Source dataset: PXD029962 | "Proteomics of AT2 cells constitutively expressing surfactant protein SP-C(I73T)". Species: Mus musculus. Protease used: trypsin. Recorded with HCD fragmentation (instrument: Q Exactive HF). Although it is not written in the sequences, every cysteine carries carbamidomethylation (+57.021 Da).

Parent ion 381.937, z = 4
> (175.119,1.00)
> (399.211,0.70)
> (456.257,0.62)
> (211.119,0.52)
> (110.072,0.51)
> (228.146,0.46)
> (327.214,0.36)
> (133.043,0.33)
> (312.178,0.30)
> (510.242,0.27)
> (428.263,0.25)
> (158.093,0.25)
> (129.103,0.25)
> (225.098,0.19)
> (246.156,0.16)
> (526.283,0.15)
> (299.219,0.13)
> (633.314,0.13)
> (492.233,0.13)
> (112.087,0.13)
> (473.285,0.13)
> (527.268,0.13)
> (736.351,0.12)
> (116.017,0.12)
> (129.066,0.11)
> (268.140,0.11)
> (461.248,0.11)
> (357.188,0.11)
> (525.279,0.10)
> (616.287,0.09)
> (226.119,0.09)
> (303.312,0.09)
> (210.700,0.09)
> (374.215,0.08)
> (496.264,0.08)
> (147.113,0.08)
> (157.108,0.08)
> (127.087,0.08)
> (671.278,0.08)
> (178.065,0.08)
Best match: AREQGHGPGSSSQAR
Probability correct: 0.99
Modifications: none
Formula: C59H97N25O23
Calculated monoisotopic mass: 1523.7189 Da
Explained intensity: 42%
Backbone bonds with an ion: 8 of 14
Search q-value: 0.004
Precursor neutral mass: 1523.719 Da
Labelled peaks:
  175.119 y1
  211.119 b2-NH3
  110.072 imm(H)
  228.146 b2
  158.093 y1-NH3
  246.156 y2
  492.233 y10(2+)
  112.087 imm(R-NH3)
  736.351 b7
  461.248 y4
  357.188 b3
  374.215 y3
  157.108 y1-H2O